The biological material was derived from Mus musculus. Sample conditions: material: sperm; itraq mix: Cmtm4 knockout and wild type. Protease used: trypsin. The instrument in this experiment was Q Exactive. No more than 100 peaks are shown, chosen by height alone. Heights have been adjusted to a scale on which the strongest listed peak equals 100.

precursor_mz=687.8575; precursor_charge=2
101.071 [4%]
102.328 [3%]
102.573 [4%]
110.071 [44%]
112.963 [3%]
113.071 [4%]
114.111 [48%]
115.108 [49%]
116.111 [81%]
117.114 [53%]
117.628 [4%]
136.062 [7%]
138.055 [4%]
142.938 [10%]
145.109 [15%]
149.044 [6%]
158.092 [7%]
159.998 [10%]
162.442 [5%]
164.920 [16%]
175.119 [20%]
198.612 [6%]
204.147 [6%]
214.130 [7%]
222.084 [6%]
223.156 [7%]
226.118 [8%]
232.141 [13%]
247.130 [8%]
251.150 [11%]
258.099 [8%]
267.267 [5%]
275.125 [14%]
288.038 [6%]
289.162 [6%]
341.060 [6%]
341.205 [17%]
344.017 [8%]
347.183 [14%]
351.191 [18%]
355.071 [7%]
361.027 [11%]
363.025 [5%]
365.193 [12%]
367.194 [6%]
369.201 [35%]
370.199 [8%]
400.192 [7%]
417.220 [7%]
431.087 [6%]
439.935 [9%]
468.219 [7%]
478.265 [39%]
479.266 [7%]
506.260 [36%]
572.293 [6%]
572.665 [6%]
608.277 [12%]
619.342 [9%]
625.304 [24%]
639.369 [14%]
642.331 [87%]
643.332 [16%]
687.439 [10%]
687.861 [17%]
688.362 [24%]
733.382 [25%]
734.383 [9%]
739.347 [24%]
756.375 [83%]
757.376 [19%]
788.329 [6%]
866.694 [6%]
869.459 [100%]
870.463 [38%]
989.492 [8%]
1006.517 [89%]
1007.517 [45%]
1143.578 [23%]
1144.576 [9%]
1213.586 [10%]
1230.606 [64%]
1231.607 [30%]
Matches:
1) (itraq4)-SHHLNPQQNR | 99%
Formula: C54[13C]3H91N22[15N]O17
Error: -2.2 ppm
Share of listed intensity explained: 78%
Cleavages seen: 8 of 9
Protein's organism: Mus musculus
Ions assigned:
| m/z | ion |
|---|---|
| 175.119 | y1 |
| 289.162 | y2 |
| 417.220 | y3 |
| 642.331 | y5 |
| 756.375 | y6 |
| 869.459 | y7 |
| 1006.517 | y8 |
| 1143.578 | y9 |
| 572.293 | y9 2+ |
| 232.141 | b1 |
| 369.201 | b2 |
| 506.260 | b3 |
| 619.342 | b4 |
| 733.382 | b5 |
| 367.194 | b5 2+ |
| 158.092 | y1-NH3 |
| 400.192 | y3-NH3 |
| 625.304 | y5-NH3 |
| 739.347 | y6-NH3 |
| 989.492 | y8-NH3 |
| 351.191 | b2-H2O |
| 204.147 | a1 |
| 341.205 | a2 |
| 478.265 | a3 |
| 687.861 | precursor 2+ |
| 223.156 | HL-CO internal |
| 226.118 | PQ internal |
| 247.130 | HH-CO internal |
| 251.150 | HL internal |
| 275.125 | HH internal |
| 365.193 | HLN internal |
| 468.219 | NPQQ internal |
| 101.071 | imm(Q) |
| 110.071 | imm(H) |
| 145.109 | intact tag |
| 114.111 | reporter ion |
| 115.108 | reporter ion |
| 116.111 | reporter ion |
| 117.114 | reporter ion |
| 479.266 | a3 isotope |
| 643.332 | y5 isotope |
| 688.362 | precursor 2+ isotope |
| 734.383 | b5 isotope |
| 757.376 | y6 isotope |
| 870.463 | y7 isotope |
| 1007.517 | y8 isotope |
| 1144.576 | y9 isotope |